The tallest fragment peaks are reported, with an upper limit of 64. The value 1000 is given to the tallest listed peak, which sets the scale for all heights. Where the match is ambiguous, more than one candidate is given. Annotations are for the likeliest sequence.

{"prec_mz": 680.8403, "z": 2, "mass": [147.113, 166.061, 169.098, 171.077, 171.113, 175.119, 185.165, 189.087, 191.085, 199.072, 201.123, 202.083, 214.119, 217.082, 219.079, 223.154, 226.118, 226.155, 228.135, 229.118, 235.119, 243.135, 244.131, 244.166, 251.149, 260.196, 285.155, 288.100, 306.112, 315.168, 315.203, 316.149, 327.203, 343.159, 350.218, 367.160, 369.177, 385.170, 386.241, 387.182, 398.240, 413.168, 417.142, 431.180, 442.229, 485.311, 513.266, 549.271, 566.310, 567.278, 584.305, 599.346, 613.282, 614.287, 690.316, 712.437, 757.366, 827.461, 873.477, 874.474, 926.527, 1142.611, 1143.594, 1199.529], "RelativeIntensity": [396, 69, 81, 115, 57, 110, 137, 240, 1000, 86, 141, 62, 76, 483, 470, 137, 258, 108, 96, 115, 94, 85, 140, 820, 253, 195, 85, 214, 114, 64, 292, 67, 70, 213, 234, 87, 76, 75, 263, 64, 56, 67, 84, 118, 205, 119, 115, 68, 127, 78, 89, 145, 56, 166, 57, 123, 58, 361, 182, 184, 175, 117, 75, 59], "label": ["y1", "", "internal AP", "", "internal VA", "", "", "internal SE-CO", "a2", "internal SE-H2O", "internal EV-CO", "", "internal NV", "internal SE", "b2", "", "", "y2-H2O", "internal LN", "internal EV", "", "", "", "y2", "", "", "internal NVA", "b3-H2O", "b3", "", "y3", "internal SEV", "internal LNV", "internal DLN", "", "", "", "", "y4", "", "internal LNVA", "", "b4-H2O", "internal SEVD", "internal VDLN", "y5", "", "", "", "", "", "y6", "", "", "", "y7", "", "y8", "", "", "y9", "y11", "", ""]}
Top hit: SMSEVDLNVAAPK
How sure: 0.99
Modified residues: none; Calculated mass: 1359.6704 Da; Precursor mass error: -3.2 ppm; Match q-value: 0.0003; Order not shown by the fragments: S1-M2

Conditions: This sample is of Homo sapiens origin. Conditions of this sample: material: cells; extract: streptavidin pull-down of biotinylated proteins. Proteolysis was carried out with trypsin. The mass spectrometer was Q Exactive HF. Fragments with a clear isotope pattern were recalculated as singly charged ions.